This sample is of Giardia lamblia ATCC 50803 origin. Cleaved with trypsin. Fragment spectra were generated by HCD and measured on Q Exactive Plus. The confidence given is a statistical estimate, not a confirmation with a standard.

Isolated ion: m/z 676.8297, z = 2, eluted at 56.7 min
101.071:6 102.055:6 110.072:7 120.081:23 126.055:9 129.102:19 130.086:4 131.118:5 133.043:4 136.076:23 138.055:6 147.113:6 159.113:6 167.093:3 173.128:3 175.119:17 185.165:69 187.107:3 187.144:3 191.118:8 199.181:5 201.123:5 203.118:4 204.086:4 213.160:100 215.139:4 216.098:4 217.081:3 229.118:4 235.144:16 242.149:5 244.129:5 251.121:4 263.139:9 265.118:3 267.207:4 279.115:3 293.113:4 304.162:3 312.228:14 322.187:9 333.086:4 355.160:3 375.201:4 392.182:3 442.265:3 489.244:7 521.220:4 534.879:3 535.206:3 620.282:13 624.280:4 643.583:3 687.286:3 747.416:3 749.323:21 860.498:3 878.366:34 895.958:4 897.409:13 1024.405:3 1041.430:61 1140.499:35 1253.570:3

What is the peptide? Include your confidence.
VLVYEEMNAER, probability 99%

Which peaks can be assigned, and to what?
immonium E at 102.06, immonium Y at 136.08, y1 at 175.12, a2 at 185.17, b2 at 213.16, internal-VY-CO at 235.14, internal-VY at 263.14, internal-YE-CO at 265.12, internal-YE at 293.11, y2 at 304.16, b3 at 312.23, y3 at 375.20, internal-VYE at 392.18, y4 at 489.24, y8 2+ at 521.22, y5 at 620.28, y6 at 749.32, y7 at 878.37, y8-NH3 at 1024.41, y8 at 1041.43, y9 at 1140.50

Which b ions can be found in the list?
b2 and b3.

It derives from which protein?
Phasin superfamily protein (GL50803_0010016, A0A644F383, Giardia intestinalis), residues 83 to 93.